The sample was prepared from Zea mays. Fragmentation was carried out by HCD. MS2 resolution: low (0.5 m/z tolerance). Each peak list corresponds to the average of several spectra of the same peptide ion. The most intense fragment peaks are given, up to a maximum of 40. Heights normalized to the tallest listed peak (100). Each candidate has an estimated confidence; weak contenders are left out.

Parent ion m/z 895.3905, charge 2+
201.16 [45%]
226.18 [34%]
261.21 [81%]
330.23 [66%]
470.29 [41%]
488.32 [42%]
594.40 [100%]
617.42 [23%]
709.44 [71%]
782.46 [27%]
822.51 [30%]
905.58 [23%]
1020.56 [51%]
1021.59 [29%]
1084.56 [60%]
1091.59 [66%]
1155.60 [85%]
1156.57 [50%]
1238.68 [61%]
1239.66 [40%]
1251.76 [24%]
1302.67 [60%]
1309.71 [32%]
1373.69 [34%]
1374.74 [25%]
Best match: SAEEAFADM(+15.99)LDWFNK - 0.99
Mods: oxidation on M9 | Formula: C80H112N18O27S | Calculated monoisotopic mass: 1788.7665 Da | Share of listed intensity explained: 58%
Assigned peaks: {"261.21": "y2", "470.29": "b5-H2O", "488.32": "b5", "594.40": "y4", "617.42": "b6-H2O", "709.44": "y5", "822.51": "y6", "1084.56": "y8", "1155.60": "y9", "1156.57": "y9 iso1", "1302.67": "y10", "1373.69": "y11", "1374.74": "y11 iso1"}